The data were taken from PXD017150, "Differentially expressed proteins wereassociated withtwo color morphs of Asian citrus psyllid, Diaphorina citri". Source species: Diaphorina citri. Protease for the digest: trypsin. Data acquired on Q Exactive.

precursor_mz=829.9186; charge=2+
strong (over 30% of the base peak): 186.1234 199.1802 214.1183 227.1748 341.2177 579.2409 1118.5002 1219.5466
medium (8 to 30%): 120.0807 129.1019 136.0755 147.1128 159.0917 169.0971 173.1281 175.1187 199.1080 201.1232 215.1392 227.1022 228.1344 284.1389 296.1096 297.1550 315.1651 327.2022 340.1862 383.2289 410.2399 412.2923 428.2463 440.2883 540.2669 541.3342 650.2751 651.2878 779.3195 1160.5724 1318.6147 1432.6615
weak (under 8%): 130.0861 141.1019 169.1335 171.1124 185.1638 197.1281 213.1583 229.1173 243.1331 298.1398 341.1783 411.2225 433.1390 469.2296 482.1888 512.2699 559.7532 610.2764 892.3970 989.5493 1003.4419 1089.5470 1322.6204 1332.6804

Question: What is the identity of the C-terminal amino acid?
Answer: Lysine (K)

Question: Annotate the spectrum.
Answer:
  147.1128 y1
  296.1096 y2
  482.1888 y3
  579.2409 y4
  650.2751 y5
  779.3195 y6
  892.3970 y7
  1118.5002 y9
  559.7532 y9(2+)
  1219.5466 y10
  610.2764 y10(2+)
  1318.6147 y11
  1432.6615 y12
  227.1748 b2
  341.2177 b3
  440.2883 b4
  541.3342 b5
  129.1019 y1-H2O
  130.0861 y1-NH3
  1003.4419 y8-H2O
  199.1802 a2
  412.2923 a4
  141.1019 internal AP-CO
  169.0971 internal AP
  171.1124 internal TP-CO
  173.1281 internal VT-CO
  186.1234 internal NV-CO
  199.1080 internal TP
  201.1232 internal VT
  214.1183 internal NV
  215.1392 internal EI-CO
  227.1022 internal PE
  228.1344 internal IN
  243.1331 internal EI
  284.1389 internal PW
  297.1550 internal NVT-H2O
  298.1398 internal EAP
  315.1651 internal NVT
  327.2022 internal INV
  340.1862 internal PEI
  411.2225 internal IEAP
  428.2463 internal INVT
  433.1390 internal PWC(+45.99)
  469.2296 internal PEIE
  540.2669 internal PEIEA
  159.0917 imm W

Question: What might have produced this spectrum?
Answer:
* LINVTPEIEAPWC(+45.99)K 99%

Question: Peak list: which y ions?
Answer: y1, y2, y3, y4, y5, y6, y7, y9, y10, y11 and y12.

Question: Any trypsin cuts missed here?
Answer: No missed sites.

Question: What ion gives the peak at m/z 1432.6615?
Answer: The signal at m/z 1432.6615 corresponds to y12, namely the last 12 residues (NVTPEIEAPWCK), charge 1+.

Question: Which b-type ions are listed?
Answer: b2, b3, b4 and b5.